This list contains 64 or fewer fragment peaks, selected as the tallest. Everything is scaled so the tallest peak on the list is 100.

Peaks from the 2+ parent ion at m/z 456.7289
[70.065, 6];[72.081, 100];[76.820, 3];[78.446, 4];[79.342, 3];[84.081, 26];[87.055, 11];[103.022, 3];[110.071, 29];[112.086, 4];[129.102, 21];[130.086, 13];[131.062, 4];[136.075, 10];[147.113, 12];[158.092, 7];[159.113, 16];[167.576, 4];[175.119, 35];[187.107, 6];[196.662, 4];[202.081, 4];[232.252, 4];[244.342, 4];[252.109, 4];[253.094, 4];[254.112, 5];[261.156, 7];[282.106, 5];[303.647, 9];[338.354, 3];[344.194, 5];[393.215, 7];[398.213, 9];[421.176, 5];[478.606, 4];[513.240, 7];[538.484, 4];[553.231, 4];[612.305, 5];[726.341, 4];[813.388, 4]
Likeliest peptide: VSNVDHNK
Est. probability: 99%
Formula: C37H61N13O14 | Monoisotopic mass: 911.4461 Da | Matched intensity: 66% | Bonds covered: 7 of 7 | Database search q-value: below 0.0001 | From protein: Large ribosomal subunit protein uL2m (MRPL2, Q5T653) | Residues: 247-254 | Residues whose order the peaks leave open: none
Marked peaks: [(72.08, "immonium V"), (110.07, "immonium H"), (84.08, "immonium K-NH3"), (129.10, "y_1-H2O"), (159.11, "a_2"), (130.09, "y_1-NH3"), (147.11, "y_1"), (87.06, "immonium N"), (398.21, "y_3"), (513.24, "y_4"), (261.16, "y_2"), (187.11, "b_2"), (612.31, "y_5"), (252.11, "int. HN"), (813.39, "y_7"), (253.09, "int. DH"), (202.08, "int. SN"), (726.34, "y_6")]

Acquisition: Organisms in this study: Caenorhabditis elegans and Homo sapiens. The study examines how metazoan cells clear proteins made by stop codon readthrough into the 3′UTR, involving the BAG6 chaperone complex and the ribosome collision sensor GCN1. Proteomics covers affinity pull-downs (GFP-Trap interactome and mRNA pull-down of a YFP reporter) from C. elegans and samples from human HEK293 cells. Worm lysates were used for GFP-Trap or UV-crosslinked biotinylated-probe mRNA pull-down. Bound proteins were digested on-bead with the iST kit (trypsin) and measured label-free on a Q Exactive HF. Proteins were cut into peptides with trypsin. Instrument: Q Exactive HF; fragmentation: HCD.